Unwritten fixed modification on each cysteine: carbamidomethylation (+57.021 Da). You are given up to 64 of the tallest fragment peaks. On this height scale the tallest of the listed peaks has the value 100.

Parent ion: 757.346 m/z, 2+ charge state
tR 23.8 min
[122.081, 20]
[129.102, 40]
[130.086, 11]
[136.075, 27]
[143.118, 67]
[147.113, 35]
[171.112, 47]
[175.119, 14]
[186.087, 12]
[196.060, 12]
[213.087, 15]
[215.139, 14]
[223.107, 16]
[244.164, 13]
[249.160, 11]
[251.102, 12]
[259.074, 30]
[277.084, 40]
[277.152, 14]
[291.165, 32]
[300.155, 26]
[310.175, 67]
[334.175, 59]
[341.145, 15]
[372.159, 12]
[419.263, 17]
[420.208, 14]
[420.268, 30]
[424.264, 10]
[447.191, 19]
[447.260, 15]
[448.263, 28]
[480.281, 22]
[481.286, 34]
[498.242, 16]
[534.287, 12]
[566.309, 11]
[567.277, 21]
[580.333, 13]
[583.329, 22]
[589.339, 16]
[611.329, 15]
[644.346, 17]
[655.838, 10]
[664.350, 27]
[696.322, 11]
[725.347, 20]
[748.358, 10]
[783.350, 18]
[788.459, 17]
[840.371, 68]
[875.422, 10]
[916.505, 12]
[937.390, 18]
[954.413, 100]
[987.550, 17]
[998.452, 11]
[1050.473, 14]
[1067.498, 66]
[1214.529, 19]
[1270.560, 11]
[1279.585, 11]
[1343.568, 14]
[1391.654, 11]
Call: AVEM[Oxidation]LNGSEFEGSK (very strong)
PTMs: oxidation on M4
Backbone bonds with an ion: 11 of 13
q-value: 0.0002
Order not fixed by the main ion series: A1-V2, G12-S13
Annotation: 129.102 [y1-H2O] | 130.086 [y1-NH3] | 143.118 [a2] | 147.113 [y1] | 171.112 [b2] | 259.074 [int(EM[Oxidation]-H2O)] | 277.084 [int(EM[Oxidation])] | 291.165 [y3] | 300.155 [b3] | 420.208 [y4] | 447.191 [b4] | 567.277 [y5] | 696.322 [y6] | 725.347 [precursor-CH4SO²⁺] | 783.350 [y7] | 840.371 [y8] | 937.390 [y9-NH3] | 954.413 [y9] | 1050.473 [y10-NH3] | 1067.498 [y10] | 1214.529 [y11] | 1279.585 [y12-CH4SO] | 1343.568 [y12]

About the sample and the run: enzyme=trypsin. Fragment ions were generated by HCD.